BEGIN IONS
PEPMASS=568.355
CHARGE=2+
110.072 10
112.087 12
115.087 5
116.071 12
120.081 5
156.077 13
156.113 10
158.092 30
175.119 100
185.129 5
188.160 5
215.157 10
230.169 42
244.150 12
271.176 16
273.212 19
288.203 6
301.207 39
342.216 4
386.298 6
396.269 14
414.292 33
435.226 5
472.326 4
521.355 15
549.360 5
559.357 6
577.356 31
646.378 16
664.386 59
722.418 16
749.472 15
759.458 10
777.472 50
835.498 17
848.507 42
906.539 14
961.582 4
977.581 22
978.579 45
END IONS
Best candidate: [TMT6plex]-ALYSLALR
Match confidence: 99%
Modifications: a TMT 6/10/11-plex tag on the N-terminus
Chemical formula: C50[13C]4H91N12[15N]O13
Calculated monoisotopic mass: 1134.6964 Da
Intensity explained: 75%
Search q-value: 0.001
From protein: Non-receptor tyrosine-protein kinase TNK1 (TNK1, Q13470)
Species: Homo sapiens
Neutral mass: 1134.695 Da
Residues the ladder does not order: none
What each peak is: imm R-NH3 = 112.087 | y1-NH3 = 158.092 | y1 = 175.119 | internal-LA = 185.129 | tag ion = 230.169 | y2-NH3 = 271.176 | a1 = 273.212 | y2 = 288.203 | b1 = 301.207 | y3-NH3 = 342.216 | a2 = 386.298 | b2 = 414.292 | internal-YSLA = 435.226 | y4 = 472.326 | a3 = 549.360 | y5 = 559.357 | b3 = 577.356 | b4-H2O = 646.378 | b4 = 664.386 | y6 = 722.418 | a5 = 749.472 | b5-H2O = 759.458 | b5 = 777.472 | y7 = 835.498 | b6 = 848.507

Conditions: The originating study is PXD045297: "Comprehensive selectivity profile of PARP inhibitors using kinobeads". The biological material was derived from Homo sapiens. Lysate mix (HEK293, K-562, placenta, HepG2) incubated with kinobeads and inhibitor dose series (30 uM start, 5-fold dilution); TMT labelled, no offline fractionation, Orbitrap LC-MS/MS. Experimental condition: material: lysate mix of HEK293, K-562, HepG2 cells and placenta; method: kinobeads pull-down, TMT labelled. Protein digestion was performed with trypsin.